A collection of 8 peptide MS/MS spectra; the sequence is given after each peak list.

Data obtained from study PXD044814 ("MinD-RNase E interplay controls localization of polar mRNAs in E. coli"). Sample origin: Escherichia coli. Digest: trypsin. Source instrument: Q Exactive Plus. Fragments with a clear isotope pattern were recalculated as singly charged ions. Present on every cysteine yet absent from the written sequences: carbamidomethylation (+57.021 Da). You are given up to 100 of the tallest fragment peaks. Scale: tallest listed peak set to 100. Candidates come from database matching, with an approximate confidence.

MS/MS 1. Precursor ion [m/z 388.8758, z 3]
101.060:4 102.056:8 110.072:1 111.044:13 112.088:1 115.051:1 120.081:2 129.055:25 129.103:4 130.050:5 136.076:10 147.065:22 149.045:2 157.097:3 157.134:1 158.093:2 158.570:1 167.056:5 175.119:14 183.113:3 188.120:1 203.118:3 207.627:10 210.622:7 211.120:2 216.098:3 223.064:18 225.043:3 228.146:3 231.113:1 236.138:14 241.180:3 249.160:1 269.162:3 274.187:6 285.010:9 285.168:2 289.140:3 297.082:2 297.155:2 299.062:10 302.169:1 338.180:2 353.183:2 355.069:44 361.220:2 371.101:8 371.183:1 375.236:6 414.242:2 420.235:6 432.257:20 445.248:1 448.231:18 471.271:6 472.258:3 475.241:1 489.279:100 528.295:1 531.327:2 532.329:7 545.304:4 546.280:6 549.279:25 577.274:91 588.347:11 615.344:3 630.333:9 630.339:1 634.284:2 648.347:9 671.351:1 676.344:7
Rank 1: ARGYEVGGTVR
Match confidence: high, 99%
Competing matches: none
Peak assignments: imm E = 102.056 | imm R-NH3 = 112.088 | internal GG = 115.051 | internal VG-CO = 129.103 | imm Y = 136.076 | internal VG = 157.097 | y1-NH3 = 158.093 | y1 = 175.119 | y3 2+ = 188.120 | y4-H2O 2+ = 207.627 | b2-NH3 = 211.120 | internal GGT = 216.098 | b2 = 228.146 | y5-H2O 2+ = 236.138 | y2 = 274.187 | b3 = 285.168 | b5 2+ = 289.140 | y3 = 375.236 | y4-H2O = 414.242 | a4 = 420.235 | y4 = 432.257 | b4 = 448.231 | y5-H2O = 471.271 | y5 = 489.279 | a5 = 549.279 | b5 = 577.274 | y6 = 588.347 | a6 = 648.347 | b6 = 676.344

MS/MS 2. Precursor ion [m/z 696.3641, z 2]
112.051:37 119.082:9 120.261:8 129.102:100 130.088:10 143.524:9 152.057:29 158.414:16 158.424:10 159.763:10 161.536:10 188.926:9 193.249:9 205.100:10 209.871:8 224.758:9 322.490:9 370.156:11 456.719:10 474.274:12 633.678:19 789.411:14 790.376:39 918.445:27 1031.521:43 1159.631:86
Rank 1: TMKLEGGNDVSLK
Match confidence: fairly high, 90%
Competing matches: none
Peak assignments: y1-H2O = 129.102 | y1-NH3 = 130.088 | a2 = 205.100 | b4 = 474.274 | y8 = 789.411 | y9 = 918.445 | y10 = 1031.521 | y11 = 1159.631

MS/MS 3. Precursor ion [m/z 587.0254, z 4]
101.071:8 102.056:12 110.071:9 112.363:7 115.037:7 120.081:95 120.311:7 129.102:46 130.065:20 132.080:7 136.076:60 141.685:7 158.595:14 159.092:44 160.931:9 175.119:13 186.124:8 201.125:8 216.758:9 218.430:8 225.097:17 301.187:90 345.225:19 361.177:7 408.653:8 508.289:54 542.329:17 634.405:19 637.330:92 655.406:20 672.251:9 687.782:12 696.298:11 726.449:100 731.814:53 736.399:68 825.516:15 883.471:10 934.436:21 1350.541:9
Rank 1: SHDCGNKLGYMQAFVEYGIR
Match confidence: fairly high, 90%
Competing matches: none
Peak assignments: imm Q = 101.071 | imm E = 102.056 | imm H = 110.071 | imm F = 120.081 | imm Y = 136.076 | y1 = 175.119 | b2 = 225.097 | y3 = 345.225 | y4 = 508.289 | y5 = 637.330 | b12-NH3 2+ = 687.782 | b12 2+ = 696.298 | b13 2+ = 731.814 | y6 = 736.399 | y7 = 883.471

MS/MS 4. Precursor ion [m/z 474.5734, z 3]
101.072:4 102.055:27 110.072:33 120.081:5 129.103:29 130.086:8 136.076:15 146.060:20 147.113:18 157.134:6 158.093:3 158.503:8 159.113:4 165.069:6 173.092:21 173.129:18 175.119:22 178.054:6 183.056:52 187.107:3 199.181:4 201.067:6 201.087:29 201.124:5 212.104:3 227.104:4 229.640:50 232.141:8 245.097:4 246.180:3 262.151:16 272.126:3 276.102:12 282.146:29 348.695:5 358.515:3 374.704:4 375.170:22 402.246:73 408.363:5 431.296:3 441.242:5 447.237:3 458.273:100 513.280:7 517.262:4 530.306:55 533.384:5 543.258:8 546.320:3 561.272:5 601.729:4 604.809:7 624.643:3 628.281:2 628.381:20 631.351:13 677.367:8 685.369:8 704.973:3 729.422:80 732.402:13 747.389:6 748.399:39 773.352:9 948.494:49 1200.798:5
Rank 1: M[Oxidation]QVSVETTQGLGR
Match confidence: high, 99%
Competing matches: none
Peak assignments: imm Q = 101.072 | imm E = 102.055 | y1-NH3 = 158.093 | y1 = 175.119 | b2-CH4SO = 212.104 | y2 = 232.141 | b2 = 276.102 | b3 = 375.170 | y4 = 402.246 | y5-NH3 = 513.280 | y5 = 530.306 | b5-H2O = 543.258 | b5 = 561.272 | y6 = 631.351 | y7 = 732.402 | b7-H2O = 773.352

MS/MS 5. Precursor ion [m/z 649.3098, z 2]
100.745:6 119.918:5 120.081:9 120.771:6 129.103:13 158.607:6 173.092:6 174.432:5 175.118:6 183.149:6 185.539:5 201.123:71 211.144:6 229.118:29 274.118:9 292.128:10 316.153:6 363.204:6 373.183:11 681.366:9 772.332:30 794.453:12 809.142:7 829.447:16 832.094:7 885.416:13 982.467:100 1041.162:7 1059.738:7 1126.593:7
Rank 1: DLSPLWEM[Oxidation]YK
Match confidence: fairly high, 90%
Competing matches: none
Peak assignments: y1-H2O = 129.103 | internal PL-CO = 183.149 | a2 = 201.123 | internal PL = 211.144 | b2 = 229.118 | b3 = 316.153 | y5 = 772.332 | y6 = 885.416 | y7 = 982.467

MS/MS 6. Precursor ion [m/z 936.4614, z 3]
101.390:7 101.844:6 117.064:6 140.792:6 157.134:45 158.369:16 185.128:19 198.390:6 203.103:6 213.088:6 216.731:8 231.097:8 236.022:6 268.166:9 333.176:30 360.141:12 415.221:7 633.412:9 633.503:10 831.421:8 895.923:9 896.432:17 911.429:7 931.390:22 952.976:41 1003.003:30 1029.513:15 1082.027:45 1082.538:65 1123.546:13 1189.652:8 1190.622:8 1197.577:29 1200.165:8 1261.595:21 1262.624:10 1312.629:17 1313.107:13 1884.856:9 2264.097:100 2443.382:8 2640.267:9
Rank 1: ALTEETGTTIEIEDDGTVKIAATDGEK
Match confidence: fairly high, 90%
Competing matches: none
Peak assignments: a2 = 157.134 | b2 = 185.128 | internal TT = 203.103 | internal TE-H2O = 213.088 | internal TE = 231.097 | b3-H2O = 268.166 | y3 = 333.176 | internal TEE = 360.141 | b4 = 415.221 | y16 2+ = 831.421 | y17 2+ = 895.923 | y17 2+ isotope = 896.432 | y19 2+ = 1003.003 | y21 2+ = 1082.027 | y21 2+ isotope = 1082.538 | y22-H2O 2+ = 1123.546 | y12 = 1189.652 | y24 2+ = 1261.595 | y22 = 2264.097

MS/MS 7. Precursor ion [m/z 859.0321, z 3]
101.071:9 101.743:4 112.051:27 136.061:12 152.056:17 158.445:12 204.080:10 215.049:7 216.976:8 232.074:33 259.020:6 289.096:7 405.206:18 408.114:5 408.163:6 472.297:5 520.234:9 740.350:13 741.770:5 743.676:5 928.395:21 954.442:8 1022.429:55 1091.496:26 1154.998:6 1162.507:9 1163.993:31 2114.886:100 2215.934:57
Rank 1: ACQTAGMDFDSTQAHSALYDTER
Match confidence: fairly high, 90%
Competing matches: none
Peak assignments: a2 = 204.080 | b2 = 232.074 | y3 = 405.206 | y4 = 520.234 | y16 2+ = 928.395 | y8 = 954.442 | y18 2+ = 1022.429 | y9 = 1091.496 | y21-NH3 2+ = 1163.993 | y19 = 2114.886 | y20 = 2215.934

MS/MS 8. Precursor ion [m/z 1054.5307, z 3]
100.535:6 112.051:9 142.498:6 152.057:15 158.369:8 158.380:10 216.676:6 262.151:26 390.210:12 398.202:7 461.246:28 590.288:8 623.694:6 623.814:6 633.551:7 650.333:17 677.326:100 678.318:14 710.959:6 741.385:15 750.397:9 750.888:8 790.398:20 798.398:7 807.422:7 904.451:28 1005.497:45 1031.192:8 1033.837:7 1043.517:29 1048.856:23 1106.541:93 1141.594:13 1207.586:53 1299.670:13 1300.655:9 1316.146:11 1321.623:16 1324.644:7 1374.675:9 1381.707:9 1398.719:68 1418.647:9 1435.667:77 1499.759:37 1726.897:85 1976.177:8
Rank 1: SSLGAVQNRLDSAVTNLNNTTTNLSEAQSR
Match confidence: high, 99%
Competing matches: none
Peak assignments: y2 = 262.151 | y3 = 390.210 | b5-H2O = 398.202 | y4 = 461.246 | y5 = 590.288 | b13 2+ = 650.333 | y6 = 677.326 | b15-H2O 2+ = 741.385 | b15 2+ = 750.397 | y7 = 790.398 | b16-H2O 2+ = 798.398 | b16 2+ = 807.422 | y8 = 904.451 | y9 = 1005.497 | p-NH3 3+ = 1048.856 | y10 = 1106.541 | b11 = 1141.594 | y11 = 1207.586 | b13 = 1299.670 | y12 = 1321.623 | b14-NH3 = 1381.707 | b14 = 1398.719 | y13-NH3 = 1418.647 | y13 = 1435.667 | b15 = 1499.759 | b17 = 1726.897